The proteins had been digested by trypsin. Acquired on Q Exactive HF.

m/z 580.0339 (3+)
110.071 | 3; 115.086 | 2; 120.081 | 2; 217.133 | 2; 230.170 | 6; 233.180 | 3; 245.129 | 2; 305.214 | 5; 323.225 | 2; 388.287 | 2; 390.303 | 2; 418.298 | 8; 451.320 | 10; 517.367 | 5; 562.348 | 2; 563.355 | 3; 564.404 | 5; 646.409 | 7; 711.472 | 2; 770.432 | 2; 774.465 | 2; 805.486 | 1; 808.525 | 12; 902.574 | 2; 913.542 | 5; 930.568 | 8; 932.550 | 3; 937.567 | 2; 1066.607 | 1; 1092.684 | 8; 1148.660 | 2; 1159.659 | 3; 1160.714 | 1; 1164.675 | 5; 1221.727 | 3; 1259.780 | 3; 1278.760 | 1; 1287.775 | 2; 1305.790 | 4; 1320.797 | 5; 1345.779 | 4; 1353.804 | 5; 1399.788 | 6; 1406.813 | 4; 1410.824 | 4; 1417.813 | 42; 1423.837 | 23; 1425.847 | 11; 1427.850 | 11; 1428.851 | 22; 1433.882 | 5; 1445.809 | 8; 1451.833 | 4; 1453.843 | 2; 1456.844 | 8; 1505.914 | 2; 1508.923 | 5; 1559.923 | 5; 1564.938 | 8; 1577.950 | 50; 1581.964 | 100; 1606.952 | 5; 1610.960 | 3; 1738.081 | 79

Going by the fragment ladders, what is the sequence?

From precursor m/z 580.0339 and charge 3+, the neutral mass comes to 1737.080 Da.

For the y series, read from the C-terminus and start from water plus a proton (19.018):
y1 451.320: +432.302 = K(+304.21)
y2 564.404: +113.084 = L/I
y3 711.472: +147.068 = F
y4 808.525: +97.053 = P
y? 1092.684: +284.159 = possibly Q + R
y? 1221.727: +129.043 = E
y? 1320.797: +99.070 = V
From the last y ion up to MH+: 417.29 = L/I with the terminal +304.21

b-ion series, N-terminus onward, starting at 1.007 (a proton):
b1 418.298: +417.291 = L/I with the terminal +304.21
b2 517.367: +99.069 = V
b3 646.409: +129.042 = E
b? 774.465: +128.056 = possibly Q, or A + G
b? 930.568: +156.103 = R
b? 1287.775: +357.207 = a gap of unknown composition
Delta (MH+ - H2O - last b): 432.30 = K(+304.21)

From these steps alone: [+304.2071]-LVE[128.056]RPFLK[+304.2071]. Read L as L or I.

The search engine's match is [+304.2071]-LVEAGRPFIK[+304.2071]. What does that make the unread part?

AG accounts for the 128.056 gap (calc. 128.059).
The whole peptide comes to 1737.080 Da, against 1737.080 measured.

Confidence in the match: 0.99
Fragment matches: 120.081 (immonium F), 305.214 (whole tag), 390.303 (a1), 418.298 (b1), 451.320 (y1), 517.367 (b2), 564.404 (y2), 646.409 (b3), 711.472 (y3), 774.465 (b5), 808.525 (y4), 902.574 (a6), 913.542 (b6-NH3), 930.568 (b6), 1092.684 (y7), 1221.727 (y8), 1259.780 (a9), 1287.775 (b9), 1320.797 (y9), 1738.081 (parent)